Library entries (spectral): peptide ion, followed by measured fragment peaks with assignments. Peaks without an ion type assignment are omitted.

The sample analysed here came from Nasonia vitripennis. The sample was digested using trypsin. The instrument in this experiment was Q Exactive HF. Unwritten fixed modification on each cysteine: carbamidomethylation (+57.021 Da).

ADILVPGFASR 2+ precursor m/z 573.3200
634.33 : 1.000 (y(6)); 86.10 : 0.542 (imm L/I)
300.15 : 0.396 (b(3)); 413.24 : 0.199 (b(4))
733.40 : 0.190 (y(7)); 846.48 : 0.120 (y(8))
227.17 : 0.113 (internal IL); 199.18 : 0.078 (internal IL-CO)
175.12 : 0.065 (y(1)); 120.08 : 0.059 (imm F)
385.24 : 0.052 (a(4)); 317.67 : 0.051 (y(6)^2)
213.16 : 0.047 (internal LV); 272.16 : 0.040 (a(3))
185.16 : 0.040 (internal LV-CO); 342.20 : 0.036 (internal DIL)
617.30 : 0.034 (y(6)-NH3); 201.12 : 0.032 (internal DI-CO)
187.07 : 0.032 (b(2)); 512.31 : 0.024 (b(5))
229.12 : 0.023 (internal DI); 616.32 : 0.023 (y(6)-H2O)
484.31 : 0.023 (a(5)); 155.08 : 0.011 (internal PG)
254.15 : 0.010 (internal VPG); 302.15 : 0.010 (internal PGF)
Chance of being right: 99%

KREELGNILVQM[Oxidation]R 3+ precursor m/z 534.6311
549.28 : 1.000 (y(4)); 662.36 : 0.735 (y(5))
827.43 : 0.627 (b(7)); 485.28 : 0.617 (y(4)-CH4SO)
598.37 : 0.587 (y(5)-CH4SO); 450.21 : 0.432 (y(3))
175.12 : 0.323 (y(1)); 470.76 : 0.293 (b(8)^2)
405.71 : 0.288 (b(7)-NH3^2); 414.22 : 0.286 (b(7)^2)
518.30 : 0.276 (b(9)-H2O^2); 386.21 : 0.244 (y(3)-CH4SO)
940.52 : 0.221 (b(8)); 810.41 : 0.144 (b(7)-NH3)
713.40 : 0.141 (b(6)); 912.52 : 0.130 (a(8))
462.25 : 0.112 (b(8)-NH3^2); 275.14 : 0.111 (y(4)^2)
Chance of being right: 99%

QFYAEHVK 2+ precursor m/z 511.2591
136.08 : 1.000 (imm Y); 129.10 : 0.545 (y(1)-H2O)
502.25 : 0.465 (p-H2O^2); 583.32 : 0.449 (y(5))
746.38 : 0.418 (y(6)); 147.11 : 0.368 (y(1))
110.07 : 0.294 (imm H); 379.67 : 0.286 (b(6)-H2O^2)
248.14 : 0.244 (a(2)); 383.24 : 0.215 (y(3))
84.08 : 0.209 (imm K-NH3); 246.18 : 0.170 (y(2))
621.27 : 0.167 (b(5)-H2O); 120.08 : 0.161 (imm F)
72.08 : 0.156 (imm V); 130.09 : 0.144 (y(1)-NH3)
258.12 : 0.132 (b(2)-H2O); 338.15 : 0.129 (internal AEH)
373.69 : 0.128 (y(6)^2); 758.32 : 0.117 (b(6)-H2O)
422.17 : 0.111 (b(3)-NH3); 237.13 : 0.091 (internal HV)
84.04 : 0.089 (imm E-H2O); 101.07 : 0.085 (a(1))
759.31 : 0.082 (b(6)-NH3); 437.21 : 0.080 (internal AEHV)
366.18 : 0.071 (internal EHV); 501.21 : 0.067 (internal YAEH)
276.13 : 0.065 (b(2)); 494.27 : 0.062 (y(4)-H2O)
421.18 : 0.035 (b(3)-H2O); 267.11 : 0.031 (internal EH)
259.11 : 0.027 (b(2)-NH3); 102.05 : 0.025 (imm E)
438.21 : 0.025 (b(7)^2); 858.37 : 0.025 (b(7)-NH3)
249.10 : 0.023 (internal EH-H2O)
Chance of being right: 99%

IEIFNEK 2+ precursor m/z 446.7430
86.10 : 1.000 (imm L/I); 215.14 : 0.345 (a(2))
650.35 : 0.200 (y(5)); 243.13 : 0.189 (b(2))
537.27 : 0.135 (y(4)); 390.20 : 0.108 (y(3))
129.10 : 0.101 (y(1)-H2O); 120.08 : 0.080 (imm F)
84.08 : 0.063 (imm K-NH3); 147.11 : 0.062 (y(1))
779.39 : 0.054 (y(6)); 102.05 : 0.040 (imm E)
276.16 : 0.040 (y(2)); 244.09 : 0.032 (internal NE)
258.14 : 0.031 (y(2)-H2O); 373.17 : 0.030 (y(3)-NH3)
262.12 : 0.029 (internal FN); 261.16 : 0.026 (internal IF)
233.16 : 0.025 (internal IF-CO); 130.09 : 0.025 (y(1)-NH3)
375.20 : 0.024 (internal IFN); 84.04 : 0.023 (imm E-H2O)
761.39 : 0.010 (y(6)-H2O)
Chance of being right: 99%

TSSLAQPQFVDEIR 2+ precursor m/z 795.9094
1003.52 : 1.000 (y(8)); 1202.61 : 0.188 (y(10))
258.11 : 0.162 (b(3)-H2O); 1131.58 : 0.138 (y(9))
1114.55 : 0.094 (y(9)-NH3); 201.12 : 0.091 (internal SL)
442.23 : 0.090 (b(5)-H2O); 371.19 : 0.089 (b(4)-H2O)
175.12 : 0.076 (y(1)); 288.20 : 0.070 (y(2))
778.41 : 0.067 (y(6)); 460.24 : 0.061 (b(5))
120.08 : 0.058 (imm F); 173.13 : 0.057 (internal SL-CO)
276.12 : 0.055 (b(3)); 417.24 : 0.055 (y(3))
532.27 : 0.049 (y(4)); 570.28 : 0.044 (b(6)-H2O)
389.20 : 0.043 (b(4)); 557.29 : 0.039 (y(9)-H2O^2)
189.09 : 0.039 (b(2)); 272.16 : 0.038 (internal SLA)
200.10 : 0.036 (internal AQ); 361.21 : 0.034 (a(4))
502.26 : 0.033 (y(8)^2); 171.08 : 0.033 (b(2)-H2O)
588.30 : 0.032 (b(6)); 906.47 : 0.031 (y(7))
1113.57 : 0.029 (y(9)-H2O); 432.24 : 0.028 (a(5))
185.13 : 0.027 (internal LA); 986.48 : 0.027 (y(8)-NH3)
226.12 : 0.026 (internal QP)
Chance of being right: 99%